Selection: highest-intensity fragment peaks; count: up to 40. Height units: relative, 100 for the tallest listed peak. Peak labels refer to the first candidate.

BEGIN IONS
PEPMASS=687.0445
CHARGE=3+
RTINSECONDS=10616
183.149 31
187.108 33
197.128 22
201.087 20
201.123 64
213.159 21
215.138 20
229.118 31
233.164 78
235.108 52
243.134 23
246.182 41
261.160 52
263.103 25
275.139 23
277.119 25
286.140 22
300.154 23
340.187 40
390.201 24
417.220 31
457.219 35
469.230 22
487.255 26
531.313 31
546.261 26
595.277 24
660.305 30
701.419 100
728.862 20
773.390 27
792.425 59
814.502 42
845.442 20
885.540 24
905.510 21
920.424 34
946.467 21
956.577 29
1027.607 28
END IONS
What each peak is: [(201.123, "a2"), (229.118, "b2"), (246.182, "y2"), (286.140, "internal-GID"), (300.154, "internal-VAE"), (487.255, "b4-H2O"), (531.313, "y5"), (701.419, "y7"), (814.502, "y8"), (885.540, "y9"), (956.577, "y10"), (1027.607, "y11")]
Call: EVYLVAEPMAAAIGIGIDVK [strong]
Modified residues: none
Monoisotopic mass: 2058.1071 Da
Intensity explained: 35%
Cleavages seen: 8 of 19
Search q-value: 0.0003
Species: Chlorobaculum tepidum

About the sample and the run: Sample species: Chlorobaculum tepidum TLS. Peptides were produced with trypsin as the protease. The method of fragmentation was HCD.